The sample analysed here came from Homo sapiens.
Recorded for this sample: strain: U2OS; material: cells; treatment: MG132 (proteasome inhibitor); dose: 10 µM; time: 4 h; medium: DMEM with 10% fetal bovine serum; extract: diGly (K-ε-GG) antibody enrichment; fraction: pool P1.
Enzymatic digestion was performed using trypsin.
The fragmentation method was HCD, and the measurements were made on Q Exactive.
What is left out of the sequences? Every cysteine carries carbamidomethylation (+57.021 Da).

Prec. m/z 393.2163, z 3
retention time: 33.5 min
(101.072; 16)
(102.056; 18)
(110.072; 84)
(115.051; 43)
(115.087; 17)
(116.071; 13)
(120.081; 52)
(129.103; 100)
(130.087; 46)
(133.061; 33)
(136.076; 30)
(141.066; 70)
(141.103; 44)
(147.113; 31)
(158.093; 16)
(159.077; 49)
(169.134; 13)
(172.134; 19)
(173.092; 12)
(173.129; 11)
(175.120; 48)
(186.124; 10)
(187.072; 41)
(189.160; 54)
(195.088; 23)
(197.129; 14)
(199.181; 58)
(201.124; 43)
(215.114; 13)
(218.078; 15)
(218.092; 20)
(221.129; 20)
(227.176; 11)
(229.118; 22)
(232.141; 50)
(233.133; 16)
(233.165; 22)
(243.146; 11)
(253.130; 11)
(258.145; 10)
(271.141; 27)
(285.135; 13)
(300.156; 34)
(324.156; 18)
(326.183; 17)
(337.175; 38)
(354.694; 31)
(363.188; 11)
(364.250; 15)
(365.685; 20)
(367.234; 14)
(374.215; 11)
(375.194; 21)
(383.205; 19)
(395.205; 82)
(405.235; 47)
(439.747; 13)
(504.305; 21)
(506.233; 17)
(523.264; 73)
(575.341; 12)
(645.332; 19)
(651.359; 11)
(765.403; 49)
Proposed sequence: ADLIK(+114.04)QYGR [99%]
Modified residues: a diglycine remnant of ubiquitin on K5 | Chemical formula: C51H84N16O16 | Bond coverage: 7 of 8 | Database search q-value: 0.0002 | Protein: Inactive hydroxysteroid dehydrogenase-like protein 1 (HSDL1, Q3SXM5) | Residues: 60-68 | Protein's organism: Homo sapiens | Order taken from the database: A1-D2
Annotated peaks: imm(Q) = 101.072, imm(Y) = 136.076, y1-NH3 = 158.093, a2 = 159.077, y1 = 175.120, b2 = 187.072, y2-NH3 = 215.114, y2 = 232.141, b3 = 300.156, y5^2 = 383.205, y3 = 395.205, y6^2 = 439.747, y4-NH3 = 506.233, y4 = 523.264, y5 = 765.403